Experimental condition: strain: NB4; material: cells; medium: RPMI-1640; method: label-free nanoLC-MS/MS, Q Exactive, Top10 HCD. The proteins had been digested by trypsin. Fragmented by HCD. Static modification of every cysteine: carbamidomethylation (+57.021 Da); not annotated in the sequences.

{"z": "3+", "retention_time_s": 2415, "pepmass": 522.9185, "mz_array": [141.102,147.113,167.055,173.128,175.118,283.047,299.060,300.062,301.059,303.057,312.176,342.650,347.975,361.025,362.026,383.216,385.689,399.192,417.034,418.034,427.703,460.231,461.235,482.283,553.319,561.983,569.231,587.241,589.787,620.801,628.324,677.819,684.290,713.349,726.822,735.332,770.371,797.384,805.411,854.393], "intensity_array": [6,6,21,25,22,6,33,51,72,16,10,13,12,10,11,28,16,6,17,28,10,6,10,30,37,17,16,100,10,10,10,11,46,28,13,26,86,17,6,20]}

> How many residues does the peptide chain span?
Peptide length = 14 residues.

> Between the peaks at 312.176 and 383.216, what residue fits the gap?
A difference of 71.040 is observed; it matches alanine (A), residue mass 71.037.

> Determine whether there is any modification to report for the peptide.
No, there is none to report.

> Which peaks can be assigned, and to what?
175.12 is y1 +R, 312.18 is y2 +H, 383.22 is y3 +A, 482.28 is y4 +V, 553.32 is y5 +A, 713.35 is y6 +C, 770.37 is y7 +G, 385.69 is y7^2+, 587.24 is b5, 684.29 is b6 +P, 342.65 is b6^2+, 797.38 is b7 +L, 399.19 is b7^2+, 854.39 is b8 +G, 427.70 is b8^2+, 569.23 is b5-18

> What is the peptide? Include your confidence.
ERADDPLGCAVAHR (prob. 0.99)

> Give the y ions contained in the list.
y1, y2, y3, y4, y5, y6 and y7.

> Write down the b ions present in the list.
b5, b6, b7 and b8.

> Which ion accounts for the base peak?
That's b5 at m/z 587.241, in other words the first 5 residues (ERADD), charge 1+.